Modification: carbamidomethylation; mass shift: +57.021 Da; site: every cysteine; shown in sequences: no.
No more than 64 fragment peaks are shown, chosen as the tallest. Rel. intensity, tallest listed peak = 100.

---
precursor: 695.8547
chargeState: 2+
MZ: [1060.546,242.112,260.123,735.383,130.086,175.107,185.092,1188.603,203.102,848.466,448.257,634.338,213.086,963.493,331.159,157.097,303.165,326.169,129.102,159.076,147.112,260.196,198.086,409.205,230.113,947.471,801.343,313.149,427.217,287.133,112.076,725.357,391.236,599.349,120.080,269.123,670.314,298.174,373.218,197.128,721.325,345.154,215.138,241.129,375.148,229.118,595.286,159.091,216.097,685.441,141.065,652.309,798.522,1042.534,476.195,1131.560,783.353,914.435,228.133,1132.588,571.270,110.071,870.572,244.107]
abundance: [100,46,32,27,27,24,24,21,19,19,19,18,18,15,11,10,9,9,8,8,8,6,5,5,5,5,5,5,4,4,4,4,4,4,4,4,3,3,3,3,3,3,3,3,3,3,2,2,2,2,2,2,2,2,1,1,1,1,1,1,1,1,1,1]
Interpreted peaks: y1 +K at 147.112; y2 +L at 260.196; y3 +M at 391.236; y4 +G at 448.257; y5 +W at 634.338; y6 +T at 735.383; y7 +I at 848.466; y8 +D at 963.493; y9 +P at 1060.546; y11 +GA at 1188.603; b2 +TT at 203.102; b3 +G at 260.123; b4 +A at 331.159; y1-H2O at 129.102; y1-NH3 at 130.086; y9-H2O at 1042.534; b2-H2O at 185.092; b3-H2O at 242.112; b4-H2O at 313.149; a2 at 175.107; a4 at 303.165; int. TG-H2O at 141.065; int. TG at 159.076; int. IT-H2O at 197.128; int. PD at 213.086; int. IT at 215.138; int. DI at 229.118; int. TGA at 230.113; int. WG at 244.107; int. PDI at 326.169; int. TWG at 345.154; int. WGM at 375.148; int. PDIT at 427.217; int. TWGM at 476.195; int. PDITWG at 670.314; imm W at 159.091
Ranked matches:
1. TTGAPDITWGMLK | very high
Elemental formula: C62H99N15O19S | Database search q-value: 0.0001 | From protein: Periphilin-1 (PPHLN1, Q8NEY8) | Location: 402-414 | Species: Homo sapiens | Observed mass: 1389.695 Da

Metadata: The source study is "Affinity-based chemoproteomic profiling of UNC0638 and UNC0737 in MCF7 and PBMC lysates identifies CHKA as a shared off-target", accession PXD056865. The sample originates from Homo sapiens. The sample: strain: peripheral blood mononuclear cells; material: whole cell lysate; extract: affinity pull-down on immobilised UNC0965 (biotinylated UNC0638). Proteolysis: trypsin. Data were collected on Q Exactive. Multiply charged fragments may be listed at their singly charged m/z, since the data were charge-deconvoluted.